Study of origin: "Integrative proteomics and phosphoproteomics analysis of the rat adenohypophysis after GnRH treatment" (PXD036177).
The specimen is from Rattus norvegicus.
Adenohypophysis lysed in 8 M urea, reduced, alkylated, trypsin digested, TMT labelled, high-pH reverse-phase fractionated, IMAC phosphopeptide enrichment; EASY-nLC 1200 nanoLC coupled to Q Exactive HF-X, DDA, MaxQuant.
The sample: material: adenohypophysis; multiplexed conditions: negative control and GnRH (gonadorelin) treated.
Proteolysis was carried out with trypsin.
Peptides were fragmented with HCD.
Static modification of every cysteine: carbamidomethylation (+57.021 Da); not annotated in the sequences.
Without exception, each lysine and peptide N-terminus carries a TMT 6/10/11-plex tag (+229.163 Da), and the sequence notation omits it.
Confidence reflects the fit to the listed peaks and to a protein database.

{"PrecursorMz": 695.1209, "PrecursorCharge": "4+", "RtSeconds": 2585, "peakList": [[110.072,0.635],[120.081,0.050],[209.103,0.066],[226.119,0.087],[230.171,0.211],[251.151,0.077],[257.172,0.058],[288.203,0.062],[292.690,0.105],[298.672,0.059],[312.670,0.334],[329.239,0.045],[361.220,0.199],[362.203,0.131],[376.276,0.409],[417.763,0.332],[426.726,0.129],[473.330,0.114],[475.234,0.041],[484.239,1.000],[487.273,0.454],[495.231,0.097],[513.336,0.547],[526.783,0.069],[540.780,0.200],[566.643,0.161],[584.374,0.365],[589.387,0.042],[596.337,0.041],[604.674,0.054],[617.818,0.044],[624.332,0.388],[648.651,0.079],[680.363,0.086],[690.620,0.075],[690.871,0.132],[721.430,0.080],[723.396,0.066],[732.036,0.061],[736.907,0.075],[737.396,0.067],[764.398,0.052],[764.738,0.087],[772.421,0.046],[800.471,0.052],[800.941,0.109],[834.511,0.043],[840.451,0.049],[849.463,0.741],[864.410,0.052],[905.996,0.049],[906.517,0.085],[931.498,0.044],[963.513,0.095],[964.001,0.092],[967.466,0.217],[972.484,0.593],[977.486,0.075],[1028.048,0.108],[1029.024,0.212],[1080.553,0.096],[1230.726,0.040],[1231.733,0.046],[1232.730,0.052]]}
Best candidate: AADHVEDLPGALSTLSDLHAHK with a sodium ion in place of a proton (+21.982 Da) (unlocalised)
Confidence: fairly high
Alternative assignments: none
Marked peaks: 376.276: y1, 513.336: y2, 257.172: y2^2, 584.374: y3, 292.690: y3^2, 721.430: y4, 361.220: y4^2, 834.511: y5, 417.763: y5^2, 680.363: y10^2, 736.907: y11^2, 772.421: y12^2, 800.941: y13^2, 849.463: y14^2, 566.643: y14^3, 905.996: y15^2, 963.513: y16^2, 1028.048: y17^2, 764.398: y19^3, 487.273: b3, 624.332: b4, 312.670: b4^2, 723.396: b5, 362.203: b5^2, 426.726: b6^2, 967.466: b7, 484.239: b7^2, 1080.553: b8, 540.780: b8^2, 617.818: b10^2, 972.484: b17^2, 1029.024: b18^2, 732.036: b19^3, 840.451: y14-18^2, 475.234: b7-18^2, 596.337: a4, 690.620: precursor-18^4, 690.871: precursor-17^4, 209.103: internal HA, 226.119: internal PGA, 251.151: internal LH, 110.072: immonium H, 230.171: cleaved tag, 764.738: y19^3 13C